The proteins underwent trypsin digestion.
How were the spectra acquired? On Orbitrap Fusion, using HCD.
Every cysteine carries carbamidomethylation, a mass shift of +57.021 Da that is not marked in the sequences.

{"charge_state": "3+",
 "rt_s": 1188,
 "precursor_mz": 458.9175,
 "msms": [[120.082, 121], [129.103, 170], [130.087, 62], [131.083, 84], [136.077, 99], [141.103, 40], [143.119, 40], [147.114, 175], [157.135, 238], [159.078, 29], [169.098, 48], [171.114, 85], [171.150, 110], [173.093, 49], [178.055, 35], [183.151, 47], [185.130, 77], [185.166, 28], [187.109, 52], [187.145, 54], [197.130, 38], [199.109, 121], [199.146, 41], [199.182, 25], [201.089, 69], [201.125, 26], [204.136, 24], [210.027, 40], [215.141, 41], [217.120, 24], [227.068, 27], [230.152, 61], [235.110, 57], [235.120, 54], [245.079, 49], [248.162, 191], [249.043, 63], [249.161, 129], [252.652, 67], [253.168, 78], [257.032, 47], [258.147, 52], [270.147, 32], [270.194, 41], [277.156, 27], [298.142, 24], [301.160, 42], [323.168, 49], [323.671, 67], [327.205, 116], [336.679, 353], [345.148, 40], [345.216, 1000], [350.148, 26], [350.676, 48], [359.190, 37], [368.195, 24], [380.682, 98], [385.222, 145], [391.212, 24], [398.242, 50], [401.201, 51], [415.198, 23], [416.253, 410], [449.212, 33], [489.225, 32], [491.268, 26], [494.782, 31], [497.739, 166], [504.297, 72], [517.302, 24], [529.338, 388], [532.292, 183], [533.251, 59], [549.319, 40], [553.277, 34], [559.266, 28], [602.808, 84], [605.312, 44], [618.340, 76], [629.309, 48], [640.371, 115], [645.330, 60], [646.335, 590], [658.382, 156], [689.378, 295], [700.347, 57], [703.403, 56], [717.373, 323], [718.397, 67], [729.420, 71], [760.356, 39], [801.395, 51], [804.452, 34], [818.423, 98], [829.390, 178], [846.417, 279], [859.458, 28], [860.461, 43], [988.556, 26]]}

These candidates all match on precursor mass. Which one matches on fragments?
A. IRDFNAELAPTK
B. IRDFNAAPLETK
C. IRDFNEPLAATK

Best fit: A
Match counts for b and y ions: 15 for A, 12 for B and 9 for C.

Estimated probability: 0.99
Fragment assignments: immonium F at 120.082; y1-H2O at 129.103; y1-NH3 at 130.087; int(AP-CO) at 141.103; y1 at 147.114; int(LA-CO) at 157.135; int(AP) at 169.098; int(PT-CO) at 171.114; int(AE-CO) at 173.093; int(LA) at 185.130; int(PT) at 199.109; int(AE) at 201.089; y2-H2O at 230.152; y2 at 248.162; b2-NH3 at 253.168; int(APT) at 270.147; b2 at 270.194; b5++ at 323.671; y3-H2O at 327.205; y3 at 345.216; b6-NH3++ at 350.676; b6++ at 359.190; b3-NH3 at 368.195; b3 at 385.222; y4-H2O at 398.242; b7-NH3++ at 415.198; y4 at 416.253; a4 at 504.297; y5 at 529.338; b4 at 532.292; int(RDFN) at 533.251; a5 at 618.340; b5-NH3 at 629.309; y6-H2O at 640.371; b5 at 646.335; y6 at 658.382; a6 at 689.378; b6-NH3 at 700.347; b6 at 717.373; y7 at 729.420; a7 at 818.423; b7-NH3 at 829.390; b7 at 846.417